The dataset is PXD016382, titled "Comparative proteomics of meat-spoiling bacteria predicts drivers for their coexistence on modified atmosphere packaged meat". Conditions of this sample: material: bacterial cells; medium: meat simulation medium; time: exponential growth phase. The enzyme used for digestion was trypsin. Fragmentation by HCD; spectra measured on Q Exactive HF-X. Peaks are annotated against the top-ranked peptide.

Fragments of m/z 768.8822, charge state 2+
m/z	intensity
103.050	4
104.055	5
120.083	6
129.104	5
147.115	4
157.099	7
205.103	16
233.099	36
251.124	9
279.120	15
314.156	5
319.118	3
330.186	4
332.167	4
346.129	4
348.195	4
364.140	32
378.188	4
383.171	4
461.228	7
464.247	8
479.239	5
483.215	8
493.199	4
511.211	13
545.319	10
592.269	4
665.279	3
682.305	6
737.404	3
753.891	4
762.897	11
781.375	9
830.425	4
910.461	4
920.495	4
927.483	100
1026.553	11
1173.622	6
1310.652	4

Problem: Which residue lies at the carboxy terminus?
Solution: Lysine [K].

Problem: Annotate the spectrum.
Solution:
y1+ +K 147.115
y5+ 545.319
y8+ +GNN 830.425
y9+ +P 927.483
y9++ 464.247
y10+ +V 1026.553
y11+ +F 1173.622
b2+ +TM 233.099
b3+ +M 364.140
b4+ +F 511.211
y1-H2O+ 129.104
y9-NH3+ 910.461
b3-H2O+ 346.129
b4-H2O+ 493.199
b5-H2O+ 592.269
a2+ 205.103
a4+ 483.215
internal MF-CO 251.124
internal MF 279.120
internal MFV 378.188
internal PGNN 383.171
immonium M 104.055
immonium F 120.083

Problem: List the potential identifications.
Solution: TMMFVPGNNPAMVK
Estimated probability: 99%
Close rivals: n/a

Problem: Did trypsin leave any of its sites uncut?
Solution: No missed sites.

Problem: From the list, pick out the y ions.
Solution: y1, y5, y8, y9, y10 and y11.